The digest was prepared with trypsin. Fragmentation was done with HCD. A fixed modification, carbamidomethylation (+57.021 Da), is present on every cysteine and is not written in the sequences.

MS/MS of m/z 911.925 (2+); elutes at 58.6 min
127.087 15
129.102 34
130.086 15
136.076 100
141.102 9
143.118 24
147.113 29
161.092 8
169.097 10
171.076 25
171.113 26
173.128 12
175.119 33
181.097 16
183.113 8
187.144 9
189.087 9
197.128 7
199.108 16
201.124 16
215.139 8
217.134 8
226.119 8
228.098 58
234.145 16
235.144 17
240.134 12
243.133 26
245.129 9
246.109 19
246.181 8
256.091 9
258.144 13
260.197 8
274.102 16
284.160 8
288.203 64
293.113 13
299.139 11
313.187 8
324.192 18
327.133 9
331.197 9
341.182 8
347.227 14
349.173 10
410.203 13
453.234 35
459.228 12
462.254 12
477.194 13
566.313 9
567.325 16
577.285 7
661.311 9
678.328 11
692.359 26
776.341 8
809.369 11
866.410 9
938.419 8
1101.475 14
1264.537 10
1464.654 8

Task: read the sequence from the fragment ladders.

Precursor m/z 911.925 at 2+ works out to 1821.835 Da neutral mass.

y fragments, read from the C-terminus, starting with one water and one proton (19.018):
y1 147.113: +128.095 = K
y2 260.197: +113.084 = L/I
y3 347.227: +87.030 = S
y4 462.254: +115.027 = D
y5 577.285: +115.031 = D
y6 678.328: +101.043 = T
y7 809.369: +131.041 = M
y8 938.419: +129.050 = E
y9 1101.475: +163.056 = Y
y10 1264.537: +163.062 = Y
y12 1464.654: +200.117 = a gap that could be L/I + S, or T + V
Whole peptide (MH+) minus the last y ion: 358.19 = residues not identified by this step

b series, reading in from the N-terminus, initial value a proton (1.007):
b2 189.087: +188.080 = a gap that could be G + M, or S + T
b3 246.109: +57.022 = G

Joining the ladders at b 246.109 and y 1464.654: 113.09 = L/I

That gives (188.080 Da)GL(200.117 Da)YYEMTDDSLK; these steps do not settle the rest. Read L as L or I.

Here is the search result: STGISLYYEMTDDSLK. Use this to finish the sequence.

ST accounts for the 188.080 gap (calc. 188.080).
SL accounts for the 200.117 gap (calc. 200.116).
Whole peptide: calculated 1821.834 Da, measured 1821.835.

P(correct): 99%
Assigned peaks: 129.102 y1-H2O+, 130.086 y1-NH3+, 136.076 Y immonium, 147.113 y1+, 161.092 a2+, 171.076 b2-H2O+, 189.087 b2+, 228.098 b3-H2O+, 240.134 int(GIS-H2O), 246.109 b3+, 258.144 int(GIS), 260.197 y2+, 341.182 b4-H2O+, 347.227 y3+, 462.254 y4+, 577.285 y5+, 661.311 y6-NH3+, 678.328 y6+, 809.369 y7+, 938.419 y8+, 1101.475 y9+, 1264.537 y10+, 1464.654 y12+